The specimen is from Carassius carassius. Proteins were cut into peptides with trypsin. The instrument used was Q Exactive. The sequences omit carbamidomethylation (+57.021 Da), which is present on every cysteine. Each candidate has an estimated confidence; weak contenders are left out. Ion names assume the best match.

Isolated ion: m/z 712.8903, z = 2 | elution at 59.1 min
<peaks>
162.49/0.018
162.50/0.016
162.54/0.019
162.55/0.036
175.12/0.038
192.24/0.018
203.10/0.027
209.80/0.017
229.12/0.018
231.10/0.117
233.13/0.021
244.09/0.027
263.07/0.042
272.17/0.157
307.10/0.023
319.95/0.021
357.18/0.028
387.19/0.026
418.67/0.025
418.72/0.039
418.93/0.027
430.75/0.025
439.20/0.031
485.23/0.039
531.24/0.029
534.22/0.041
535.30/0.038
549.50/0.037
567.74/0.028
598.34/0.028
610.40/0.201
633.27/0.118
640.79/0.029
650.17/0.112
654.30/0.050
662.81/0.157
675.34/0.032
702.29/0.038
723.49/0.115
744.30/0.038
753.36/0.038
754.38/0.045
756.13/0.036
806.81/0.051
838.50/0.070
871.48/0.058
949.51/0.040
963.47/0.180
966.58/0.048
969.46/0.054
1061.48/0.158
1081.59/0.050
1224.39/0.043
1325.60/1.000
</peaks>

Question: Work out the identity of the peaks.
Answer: y5 (610.40) | y6 +L (723.49) | y7 +D (838.50) | y8 +Q (966.58) | y9 +D (1081.59) | b2 +TE (231.10) | b6 (702.29) | a2 (203.10)

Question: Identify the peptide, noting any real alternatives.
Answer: TELDQDLPLRPK - near certain, 99%